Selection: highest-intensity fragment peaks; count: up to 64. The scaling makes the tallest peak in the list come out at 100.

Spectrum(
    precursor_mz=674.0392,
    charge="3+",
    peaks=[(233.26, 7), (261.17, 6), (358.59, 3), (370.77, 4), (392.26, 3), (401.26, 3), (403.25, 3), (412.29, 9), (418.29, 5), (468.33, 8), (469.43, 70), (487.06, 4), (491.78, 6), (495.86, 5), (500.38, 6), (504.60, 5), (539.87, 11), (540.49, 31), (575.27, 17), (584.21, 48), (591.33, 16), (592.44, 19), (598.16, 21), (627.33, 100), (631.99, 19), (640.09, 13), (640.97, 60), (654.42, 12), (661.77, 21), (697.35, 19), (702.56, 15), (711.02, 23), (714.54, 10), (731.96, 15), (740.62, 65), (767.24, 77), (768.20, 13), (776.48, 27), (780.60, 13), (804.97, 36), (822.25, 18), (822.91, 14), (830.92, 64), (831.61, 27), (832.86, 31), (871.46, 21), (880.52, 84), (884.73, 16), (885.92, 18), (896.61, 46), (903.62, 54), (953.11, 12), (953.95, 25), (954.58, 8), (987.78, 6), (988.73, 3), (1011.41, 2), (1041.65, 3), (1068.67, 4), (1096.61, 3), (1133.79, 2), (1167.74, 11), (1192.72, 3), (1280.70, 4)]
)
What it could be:
#1 FIVTLC[+57.0215]HGPAALLSAGINR[+10.0083] (confidence 50%)
#2 FIVTLC[+57.0215]HGPAALLSAGLNR[+10.0083] (confidence 50%)
Matched peaks (top candidate): 233.26 -> a2 | 261.17 -> b2 | 370.77 -> y7(2+) | 412.29 -> y3 | 469.43 -> y4 | 504.60 -> b9-H2O(2+) | 539.87 -> b10-H2O(2+) | 540.49 -> y5 | 575.27 -> y12(2+) or b11-H2O(2+) | 584.21 -> b11(2+) | 627.33 -> y6 | 631.99 -> b12-H2O(2+) | 640.97 -> b12(2+) | 697.35 -> b13(2+) | 731.96 -> b14-H2O(2+) | 740.62 -> y7 | 776.48 -> b15(2+) | 780.60 -> y15(2+) | 804.97 -> b16(2+) | 822.25 -> y16-H2O(2+) | 830.92 -> y16(2+) | 871.46 -> b7 | 880.52 -> y17(2+) | 1096.61 -> b10 | 1167.74 -> b11 | 1280.70 -> b12

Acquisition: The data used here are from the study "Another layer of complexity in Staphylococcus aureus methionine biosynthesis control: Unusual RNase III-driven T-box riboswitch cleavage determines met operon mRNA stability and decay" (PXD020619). The specimen is from Staphylococcus aureus subsp. aureus str. Newman. Sample details: strain: Newman; material: cells; medium: chemically defined medium without methionine; treatment: methionine addition after methionine deprivation; dose: 10 mM methionine. Digestion was done with trypsin. The fragment scans are low resolution (about ±0.5 m/z).